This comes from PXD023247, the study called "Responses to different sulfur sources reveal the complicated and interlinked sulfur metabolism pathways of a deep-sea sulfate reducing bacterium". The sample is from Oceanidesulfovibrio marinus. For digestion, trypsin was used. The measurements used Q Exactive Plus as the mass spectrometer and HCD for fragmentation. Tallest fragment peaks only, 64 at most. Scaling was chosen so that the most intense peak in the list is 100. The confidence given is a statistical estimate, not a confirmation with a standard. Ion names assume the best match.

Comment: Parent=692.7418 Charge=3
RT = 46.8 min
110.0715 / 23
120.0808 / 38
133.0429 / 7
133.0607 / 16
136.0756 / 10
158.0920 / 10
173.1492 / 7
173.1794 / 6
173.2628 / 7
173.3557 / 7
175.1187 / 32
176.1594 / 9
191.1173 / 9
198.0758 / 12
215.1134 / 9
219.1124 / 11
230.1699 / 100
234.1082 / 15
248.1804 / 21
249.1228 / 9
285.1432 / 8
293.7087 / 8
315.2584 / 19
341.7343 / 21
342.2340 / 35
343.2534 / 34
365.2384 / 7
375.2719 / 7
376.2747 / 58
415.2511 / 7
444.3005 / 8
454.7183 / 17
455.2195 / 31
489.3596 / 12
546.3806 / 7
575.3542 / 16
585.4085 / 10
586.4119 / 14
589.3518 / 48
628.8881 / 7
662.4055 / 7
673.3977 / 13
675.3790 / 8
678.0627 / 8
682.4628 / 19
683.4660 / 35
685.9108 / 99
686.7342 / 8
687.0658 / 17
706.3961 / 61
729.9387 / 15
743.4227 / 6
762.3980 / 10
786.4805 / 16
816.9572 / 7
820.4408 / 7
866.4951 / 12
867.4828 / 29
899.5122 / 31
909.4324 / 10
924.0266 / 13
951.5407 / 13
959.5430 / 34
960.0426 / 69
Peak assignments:
175.1187  y1
899.5122  y8
628.8881  y9²⁺
685.9108  y10²⁺
743.4227  y11²⁺
816.9572  y12²⁺
867.4828  y13²⁺
343.2534  b1
444.3005  b2
706.3961  b4
820.4408  b5
589.3518  b6²⁺
673.3977  b8²⁺
729.9387  b9²⁺
786.4805  b10²⁺
866.4951  b11²⁺
951.5407  b13²⁺
158.0920  y1-NH3
215.1134  y2-NH3
315.2584  a1
686.7342  precursor-H2O³⁺
687.0658  precursor-NH3³⁺
249.1228  internal TF
120.0808  immonium F
133.0429  immonium C(cam)
230.1699  whole tag
Peptide: [TMT6plex]-ITFDNK[TMT6plex]PALLC[Carbamidomethyl]IGR [99%]
Mods: a TMT 6/10/11-plex tag on the N-terminus, a TMT 6/10/11-plex tag on K6 and carbamidomethylation on C11
Chemical formula: C88[13C]8H160N22[15N]2O24S
Share of listed intensity explained: 51%
Bonds covered: 11 of 13
Precursor neutral mass: 2075.204 Da
Stretches of unproven order: P7-A8, I12-G13